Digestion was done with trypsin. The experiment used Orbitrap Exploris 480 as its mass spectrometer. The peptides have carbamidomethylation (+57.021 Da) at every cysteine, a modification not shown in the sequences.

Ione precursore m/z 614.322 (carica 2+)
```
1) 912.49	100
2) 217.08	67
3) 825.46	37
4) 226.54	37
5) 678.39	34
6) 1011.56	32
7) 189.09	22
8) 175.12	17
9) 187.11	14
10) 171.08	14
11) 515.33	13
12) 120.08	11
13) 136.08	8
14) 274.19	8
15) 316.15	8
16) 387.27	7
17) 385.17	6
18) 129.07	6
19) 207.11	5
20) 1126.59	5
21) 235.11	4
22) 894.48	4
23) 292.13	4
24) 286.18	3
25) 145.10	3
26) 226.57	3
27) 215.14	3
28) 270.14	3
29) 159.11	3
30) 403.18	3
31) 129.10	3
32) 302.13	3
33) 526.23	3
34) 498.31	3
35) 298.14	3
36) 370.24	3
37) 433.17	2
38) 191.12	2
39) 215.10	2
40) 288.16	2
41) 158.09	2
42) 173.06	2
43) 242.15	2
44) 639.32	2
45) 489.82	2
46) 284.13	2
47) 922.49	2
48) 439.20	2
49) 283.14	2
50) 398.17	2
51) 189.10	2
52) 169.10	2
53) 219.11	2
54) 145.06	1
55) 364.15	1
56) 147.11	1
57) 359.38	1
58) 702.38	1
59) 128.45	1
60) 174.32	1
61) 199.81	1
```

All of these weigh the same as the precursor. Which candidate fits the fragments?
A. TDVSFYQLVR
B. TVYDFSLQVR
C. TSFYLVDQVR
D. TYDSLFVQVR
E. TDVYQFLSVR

Choice A, TDVSFYQLVR. Looking at matched b and y ions, we get 12 for A, 4 for B, 4 for C, 3 for D and 7 for E.

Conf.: 99%
Ion assignments:
* 175.12 = y1
* 274.19 = y2
* 387.27 = y3
* 515.33 = y4
* 678.39 = y5
* 825.46 = y6
* 912.49 = y7
* 1011.56 = y8
* 1126.59 = y9
* 217.08 = b2
* 316.15 = b3
* 403.18 = b4
* 158.09 = y1-NH3
* 370.24 = y3-NH3
* 498.31 = y4-NH3
* 894.48 = y7-H2O
* 298.14 = b3-H2O
* 385.17 = b4-H2O
* 189.09 = a2
* 288.16 = a3
* 159.11 = int. VS-CO
* 169.10 = int. VS-H2O
* 187.11 = int. VS
* 207.11 = int. SF-CO
* 215.10 = int. DV
* 235.11 = int. SF
* 242.15 = int. QL
* 284.13 = int. DVS-H2O
* 292.13 = int. YQ
* 302.13 = int. DVS
* 398.17 = int. SFY
* 526.23 = int. SFYQ
* 120.08 = immonium F
* 136.08 = immonium Y